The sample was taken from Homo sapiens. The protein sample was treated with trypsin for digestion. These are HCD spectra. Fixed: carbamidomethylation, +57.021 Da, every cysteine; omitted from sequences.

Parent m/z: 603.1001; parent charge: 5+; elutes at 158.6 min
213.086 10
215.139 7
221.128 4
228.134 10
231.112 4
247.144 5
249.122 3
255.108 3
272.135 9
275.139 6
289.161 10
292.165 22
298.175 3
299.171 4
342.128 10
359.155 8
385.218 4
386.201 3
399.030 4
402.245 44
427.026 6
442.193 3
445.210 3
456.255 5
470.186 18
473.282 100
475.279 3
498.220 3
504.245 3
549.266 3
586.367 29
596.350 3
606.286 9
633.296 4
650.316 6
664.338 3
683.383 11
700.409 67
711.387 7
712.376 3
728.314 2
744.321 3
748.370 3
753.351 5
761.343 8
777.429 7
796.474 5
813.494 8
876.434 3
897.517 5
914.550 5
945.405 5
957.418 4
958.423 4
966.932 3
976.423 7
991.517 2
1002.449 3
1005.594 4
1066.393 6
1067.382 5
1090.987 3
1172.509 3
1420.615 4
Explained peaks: y2 +NR (289.161), y3 +L (402.245), y4 +A (473.282), y5 +I (586.367), y6 +N (700.409), y7 +I (813.494), b2 +YK (292.165), b4 +PD (504.245), b6 +EQ (761.343), y2-NH3 (272.135), y3-NH3 (385.218), y4-NH3 (456.255), y6-NH3 (683.383), y7-NH3 (796.474), y8-NH3 (897.517), b2-NH3 (275.139), b6-NH3 (744.321), b17-H2O++ (966.932), b19-H2O++ (1090.987), int PD (213.086), int TI (215.139), int TF-CO (221.128), int IN (228.134), int TF-H2O (231.112), int TF (249.122), int PSL (298.175), int NIA (299.171), int PDE (342.128), int EQPS (442.193), int PSLM(+15.99) (445.210), int PDEQ (470.186)
First choice: YKPDEQPSLM(+15.99)PHHDASTFTINIALNR
Chance of being right: 90%
Not ruled out: none
Mods: oxidation on M10
Chemical formula: C132H203N37O42S
Explained intensity: 74%
Cleavages seen: 9 of 25
Protein's organism: Homo sapiens
Stretches of unproven order: Y1-K2, P3-D4, E5-Q6, P7-T19, N25-R26